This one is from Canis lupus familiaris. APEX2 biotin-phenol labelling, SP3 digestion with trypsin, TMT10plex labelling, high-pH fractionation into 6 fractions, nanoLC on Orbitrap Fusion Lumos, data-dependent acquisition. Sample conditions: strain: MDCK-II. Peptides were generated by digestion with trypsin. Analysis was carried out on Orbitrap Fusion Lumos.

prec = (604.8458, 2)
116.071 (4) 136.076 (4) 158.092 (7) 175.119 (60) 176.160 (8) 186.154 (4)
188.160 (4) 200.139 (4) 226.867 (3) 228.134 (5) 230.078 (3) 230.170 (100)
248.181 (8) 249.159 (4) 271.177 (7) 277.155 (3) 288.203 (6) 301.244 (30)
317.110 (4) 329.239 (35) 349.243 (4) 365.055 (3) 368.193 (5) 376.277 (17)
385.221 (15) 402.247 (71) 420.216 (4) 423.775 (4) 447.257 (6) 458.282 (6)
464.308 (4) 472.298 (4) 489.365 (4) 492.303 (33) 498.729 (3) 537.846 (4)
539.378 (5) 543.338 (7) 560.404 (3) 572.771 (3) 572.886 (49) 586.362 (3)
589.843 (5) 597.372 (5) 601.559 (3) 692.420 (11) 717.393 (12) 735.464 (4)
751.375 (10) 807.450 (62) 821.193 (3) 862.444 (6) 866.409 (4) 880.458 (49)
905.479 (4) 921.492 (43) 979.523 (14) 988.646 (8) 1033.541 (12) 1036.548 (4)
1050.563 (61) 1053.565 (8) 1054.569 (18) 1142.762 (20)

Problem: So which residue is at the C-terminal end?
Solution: It is arginine (R).

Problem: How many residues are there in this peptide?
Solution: 8 amino acid residues.

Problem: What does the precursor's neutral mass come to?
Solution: That works out to 1207.677 Da: (m/z − 1.00728) × 2.

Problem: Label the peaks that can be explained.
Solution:
136.076  Imm-Y
158.092  y1-NH3+
175.119  y1+
200.139  int(NI-CO)
228.134  int(NI)
230.078  int(DN)
230.170  tag ion
249.159  int(YL-CO)
271.177  y2-NH3+
277.155  int(YL)
288.203  y2+
301.244  a1+
317.110  int(SDN)
329.239  b1+
385.221  y3-NH3+
402.247  y3+
464.308  a2+
492.303  b2+
692.420  b4+
717.393  y6+
807.450  b5+
862.444  y7-H2O+
880.458  y7+
921.492  b6+

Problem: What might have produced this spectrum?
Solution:
1) (tmt)-VYLSDNIR - near certain

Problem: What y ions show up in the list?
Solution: y1, y2, y3, y6 and y7.

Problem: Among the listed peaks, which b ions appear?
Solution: b1, b2, b4, b5 and b6.

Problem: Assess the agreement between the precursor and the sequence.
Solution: The calculated m/z comes out at 604.8455, for an error of +0.6 ppm.

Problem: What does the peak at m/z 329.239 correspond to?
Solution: You are looking at b1+ at m/z 329.239, which corresponds to the first residue (V), charge 1+.